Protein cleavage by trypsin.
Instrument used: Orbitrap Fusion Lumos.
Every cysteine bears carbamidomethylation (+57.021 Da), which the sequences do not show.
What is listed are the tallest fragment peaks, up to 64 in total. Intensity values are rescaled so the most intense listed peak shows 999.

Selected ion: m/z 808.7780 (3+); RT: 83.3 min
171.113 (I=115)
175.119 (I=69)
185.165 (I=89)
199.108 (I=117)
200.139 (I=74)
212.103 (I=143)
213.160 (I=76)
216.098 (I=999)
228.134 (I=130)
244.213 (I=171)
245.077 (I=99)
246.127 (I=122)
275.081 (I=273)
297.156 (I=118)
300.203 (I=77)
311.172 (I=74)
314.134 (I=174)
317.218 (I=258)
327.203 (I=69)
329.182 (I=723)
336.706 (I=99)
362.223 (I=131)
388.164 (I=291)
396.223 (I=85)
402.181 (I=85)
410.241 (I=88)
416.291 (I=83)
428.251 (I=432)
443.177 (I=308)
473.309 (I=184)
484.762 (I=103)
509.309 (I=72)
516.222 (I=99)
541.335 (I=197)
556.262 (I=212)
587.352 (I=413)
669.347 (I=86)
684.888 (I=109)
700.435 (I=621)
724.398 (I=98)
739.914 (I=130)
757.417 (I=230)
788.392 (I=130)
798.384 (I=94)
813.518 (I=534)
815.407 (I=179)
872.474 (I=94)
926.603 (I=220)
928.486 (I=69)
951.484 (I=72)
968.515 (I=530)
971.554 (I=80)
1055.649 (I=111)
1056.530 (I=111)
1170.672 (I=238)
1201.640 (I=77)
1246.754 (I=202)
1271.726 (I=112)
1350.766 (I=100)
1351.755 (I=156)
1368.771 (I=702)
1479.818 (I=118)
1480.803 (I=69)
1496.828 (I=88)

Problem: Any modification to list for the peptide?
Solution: Nope.

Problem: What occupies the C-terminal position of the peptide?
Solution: K, lysine.

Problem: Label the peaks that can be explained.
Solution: {"171.113": "int. GI", "185.165": "int. IV-CO", "199.108": "int. PT", "200.139": "int. NI-CO", "213.160": "int. IV", "216.098": "b2", "228.134": "int. NI", "245.077": "int. DE", "275.081": "int. NC", "311.172": "b3-H2O", "314.134": "int. PTD", "317.218": "y3", "327.203": "int. NIV", "329.182": "b3", "388.164": "int. INC", "402.181": "int. CIQ", "410.241": "b4-H2O", "416.291": "y4", "428.251": "b4", "443.177": "int. PTDE", "473.309": "y5", "516.222": "int. NCIQ", "541.335": "b5", "556.262": "int. PTDEL", "587.352": "y6", "669.347": "int. PTDELI", "684.888": "y13 2+", "700.435": "y7", "739.914": "y14-H2O 2+", "798.384": "b7-NH3", "813.518": "y8", "815.407": "b7", "926.603": "y9", "928.486": "b8", "1055.649": "y10", "1170.672": "y11", "1271.726": "y12", "1350.766": "y13-H2O", "1351.755": "y13-NH3", "1368.771": "y13", "1479.818": "y14-NH3", "1496.828": "y14"}

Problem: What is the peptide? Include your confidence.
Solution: TNIVINCIQPTDELILNGVGIK
How sure: confident

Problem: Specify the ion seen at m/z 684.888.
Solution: m/z 684.888 is labelled y13 2+, which refers to the last 13 residues (PTDELILNGVGIK), charge 2+.

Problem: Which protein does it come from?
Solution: Aminopeptidase (EHI_008380, C4M0L4), residues 31 to 52.

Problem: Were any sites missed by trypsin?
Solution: No, none.

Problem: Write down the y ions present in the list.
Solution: y3, y4, y5, y6, y7, y8, y9, y10, y11, y12, y13 and y14.